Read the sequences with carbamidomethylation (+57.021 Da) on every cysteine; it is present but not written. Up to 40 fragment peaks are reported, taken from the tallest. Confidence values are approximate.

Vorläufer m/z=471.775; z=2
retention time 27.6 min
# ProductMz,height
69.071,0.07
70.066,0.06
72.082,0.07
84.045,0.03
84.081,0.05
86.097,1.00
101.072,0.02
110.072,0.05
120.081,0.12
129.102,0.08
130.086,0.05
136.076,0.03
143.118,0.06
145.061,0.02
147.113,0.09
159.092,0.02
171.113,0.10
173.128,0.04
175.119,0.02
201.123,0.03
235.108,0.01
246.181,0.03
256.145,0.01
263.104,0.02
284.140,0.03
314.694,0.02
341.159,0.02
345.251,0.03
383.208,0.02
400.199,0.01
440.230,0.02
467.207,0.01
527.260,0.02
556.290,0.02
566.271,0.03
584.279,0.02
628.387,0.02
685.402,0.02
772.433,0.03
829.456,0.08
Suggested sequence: IGSGPWVVK
Probability correct: 0.99
Modifications: none
Molecular formula: C45H71N11O11
Calculated mass: 941.5335 Da
Bond coverage: 7 of 8
What each peak is:
86.097: Imm-L/I
171.113: b2
147.113: y1
829.456: y8
129.102: y1-H2O
72.082: Imm-V
143.118: a2
70.066: Imm-P
84.081: Imm-K-NH3
130.086: y1-NH3
284.140: int. PW
772.433: y7
345.251: y3
246.181: y2
685.402: y6
628.387: y5
341.159: int. GPW
383.208: int. PWV
314.694: y5^2
145.061: int. GS
440.230: int. GPWV
159.092: Imm-W
256.145: int. PW-CO

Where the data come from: Cleavage enzyme: trypsin. Instrument = Q Exactive HF; fragmentation = HCD.